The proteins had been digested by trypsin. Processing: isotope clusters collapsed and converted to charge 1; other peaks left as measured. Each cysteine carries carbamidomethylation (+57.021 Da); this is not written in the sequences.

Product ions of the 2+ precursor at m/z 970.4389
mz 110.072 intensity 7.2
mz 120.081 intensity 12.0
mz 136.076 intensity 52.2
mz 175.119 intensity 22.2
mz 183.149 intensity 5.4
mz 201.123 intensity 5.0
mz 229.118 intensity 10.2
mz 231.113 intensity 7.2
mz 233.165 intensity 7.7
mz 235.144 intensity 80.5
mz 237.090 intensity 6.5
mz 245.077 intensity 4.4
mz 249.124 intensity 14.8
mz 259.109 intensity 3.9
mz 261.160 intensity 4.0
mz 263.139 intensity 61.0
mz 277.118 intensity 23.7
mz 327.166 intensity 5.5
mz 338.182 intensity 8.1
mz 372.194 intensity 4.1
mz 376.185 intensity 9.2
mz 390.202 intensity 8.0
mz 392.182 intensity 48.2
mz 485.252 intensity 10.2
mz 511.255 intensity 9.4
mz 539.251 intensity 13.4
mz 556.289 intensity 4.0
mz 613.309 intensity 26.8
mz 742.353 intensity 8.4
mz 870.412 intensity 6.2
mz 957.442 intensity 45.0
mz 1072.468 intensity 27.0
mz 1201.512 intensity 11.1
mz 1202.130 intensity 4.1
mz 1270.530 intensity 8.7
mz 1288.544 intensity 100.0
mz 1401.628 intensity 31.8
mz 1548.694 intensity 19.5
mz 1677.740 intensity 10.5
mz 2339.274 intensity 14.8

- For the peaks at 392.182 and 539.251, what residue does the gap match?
  Gap 147.069: phenylalanine (F), residue mass 147.068.

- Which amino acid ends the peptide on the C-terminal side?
  Arginine, written R.

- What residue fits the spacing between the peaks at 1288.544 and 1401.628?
  Observed 113.084, residue mass 113.084, matched to leucine or isoleucine (L/I).

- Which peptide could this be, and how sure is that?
  YVEFISEDSQEGAFYR (0.99)

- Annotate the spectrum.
  175.119  y1+
338.182  y2+
485.252  y3+
556.289  y4+
613.309  y5+
742.353  y6+
870.412  y7+
957.442  y8+
1072.468  y9+
1201.512  y10+
1288.544  y11+
1401.628  y12+
1548.694  y13+
1677.740  y14+
263.139  b2+
392.182  b3+
539.251  b4+
1270.530  y11-H2O+
235.144  a2+
511.255  a4+
201.123  int(IS)
229.118  int(VE)
233.165  int(FI-CO)
245.077  int(ED)
249.124  int(EF-CO)
259.109  int(EF-H2O)
261.160  int(FI)
277.118  int(EF)
372.194  int(EFI-H2O)
376.185  int(VEF)
390.202  int(EFI)
120.081  immonium F
136.076  immonium Y

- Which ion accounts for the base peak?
  That's y11+ at m/z 1288.544, in other words the last 11 residues (SEDSQEGAFYR), charge 1+.

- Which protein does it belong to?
  Serine/threonine-protein kinase TOR (LOC118271657, A0A2H1WT43, Spodoptera frugiperda), residues 1477 to 1492.